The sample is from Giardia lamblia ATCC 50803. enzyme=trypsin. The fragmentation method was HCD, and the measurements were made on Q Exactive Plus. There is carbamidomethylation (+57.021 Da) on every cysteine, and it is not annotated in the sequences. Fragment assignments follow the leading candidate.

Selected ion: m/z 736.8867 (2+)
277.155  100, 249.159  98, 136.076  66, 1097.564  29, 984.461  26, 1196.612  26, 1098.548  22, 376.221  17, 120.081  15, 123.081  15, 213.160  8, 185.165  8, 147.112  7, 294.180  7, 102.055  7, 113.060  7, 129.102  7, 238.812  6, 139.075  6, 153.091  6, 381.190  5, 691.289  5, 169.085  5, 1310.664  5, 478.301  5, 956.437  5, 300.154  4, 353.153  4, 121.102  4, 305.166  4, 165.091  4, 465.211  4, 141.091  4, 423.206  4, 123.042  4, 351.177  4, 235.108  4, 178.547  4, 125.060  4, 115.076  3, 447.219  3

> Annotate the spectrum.
147.112,y1 +K
294.180,y2 +F
478.301,y4 +AL
984.461,y8
1097.564,y9 +L
1196.612,y10 +V
277.155,b2 +YL
376.221,b3 +V
129.102,y1-H2O
249.159,a2
185.165,internal LV-CO
213.160,internal LV
300.154,internal DAL
447.219,internal FDAL
102.055,E immonium
120.081,F immonium
136.076,Y immonium

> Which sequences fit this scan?
  YLVLDEFDALFK, probability 99%

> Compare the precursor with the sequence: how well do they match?
The theoretical m/z is 736.8872, which gives an error of -0.7 ppm.

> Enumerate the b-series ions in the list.
b2 and b3.

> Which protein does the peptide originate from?
ATP-dependent RNA helicase p47 (GL50803_0016376, A0A644F7Y3, Giardia intestinalis), residues 217 to 228.

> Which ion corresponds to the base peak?
m/z 277.155 is labelled b2, which refers to the first 2 residues (YL), charge 1+.